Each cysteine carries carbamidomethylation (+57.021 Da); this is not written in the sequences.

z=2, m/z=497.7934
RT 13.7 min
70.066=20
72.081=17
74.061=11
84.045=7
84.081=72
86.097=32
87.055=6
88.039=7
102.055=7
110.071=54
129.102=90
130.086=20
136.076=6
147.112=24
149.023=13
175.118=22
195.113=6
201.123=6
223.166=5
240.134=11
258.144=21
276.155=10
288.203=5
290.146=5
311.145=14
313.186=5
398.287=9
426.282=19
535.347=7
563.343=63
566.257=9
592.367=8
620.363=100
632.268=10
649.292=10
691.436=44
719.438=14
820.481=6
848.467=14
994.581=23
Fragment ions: b6 at 620.363 | y1-H2O at 129.102 | K-NH3 immonium at 84.081 | b5 at 563.343 | H immonium at 110.071 | a7 at 691.436 | L/I immonium at 86.097 | y1 at 147.112 | p at 994.581 | y2-H2O at 258.144 | y1-NH3 at 130.086 | b4 at 426.282 | V immonium at 72.081 | b7 at 719.438 | b8 at 848.467 | y2 at 276.155 | a4 at 398.287 | a6 at 592.367 | E immonium at 102.055 | a5 at 535.347 | E-H2O immonium at 84.045 | a8 at 820.481
Top hit: RGIVHGVEK
Confidence: 99%
Elemental formula: C43H75N15O12
Calculated mass: 993.5720 Da
Precursor mass error: +0.3 ppm
Matched intensity: 79%
Taxon: Schistosoma mansoni
Precursor neutral mass: 993.572 Da
Residues whose order the peaks leave open: R1-V4

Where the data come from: Source organism: Schistosoma mansoni. Protein digestion was performed with trypsin.